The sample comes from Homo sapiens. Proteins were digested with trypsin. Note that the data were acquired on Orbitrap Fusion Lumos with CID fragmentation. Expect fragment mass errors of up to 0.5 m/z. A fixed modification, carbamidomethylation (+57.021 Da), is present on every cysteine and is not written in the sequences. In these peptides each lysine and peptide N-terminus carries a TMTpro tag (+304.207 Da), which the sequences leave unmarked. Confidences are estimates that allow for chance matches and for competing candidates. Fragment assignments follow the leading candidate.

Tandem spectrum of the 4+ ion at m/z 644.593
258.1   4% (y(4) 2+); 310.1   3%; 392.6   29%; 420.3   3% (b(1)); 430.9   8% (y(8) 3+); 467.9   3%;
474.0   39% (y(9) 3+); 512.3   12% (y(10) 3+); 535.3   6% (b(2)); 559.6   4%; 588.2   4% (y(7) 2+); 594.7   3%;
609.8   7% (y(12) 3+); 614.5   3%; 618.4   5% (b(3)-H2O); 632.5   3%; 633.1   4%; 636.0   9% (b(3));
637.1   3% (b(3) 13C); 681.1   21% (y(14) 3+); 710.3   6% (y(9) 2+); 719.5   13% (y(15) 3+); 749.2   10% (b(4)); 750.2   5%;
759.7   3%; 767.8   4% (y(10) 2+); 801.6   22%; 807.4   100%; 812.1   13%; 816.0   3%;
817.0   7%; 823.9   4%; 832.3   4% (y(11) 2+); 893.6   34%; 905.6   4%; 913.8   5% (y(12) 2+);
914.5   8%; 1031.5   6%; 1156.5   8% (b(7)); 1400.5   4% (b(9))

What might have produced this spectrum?
DDTIYEDEDVKEAIRR, 99%

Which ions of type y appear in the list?
y4, y7, y8, y9, y10, y11, y12, y14 and y15.

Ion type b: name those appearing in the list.
b1, b2, b3, b4, b7 and b9.

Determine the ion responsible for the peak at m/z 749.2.
At m/z 749.2 the ion is b(4), which denotes the first 4 residues (DDTI), charge 1+.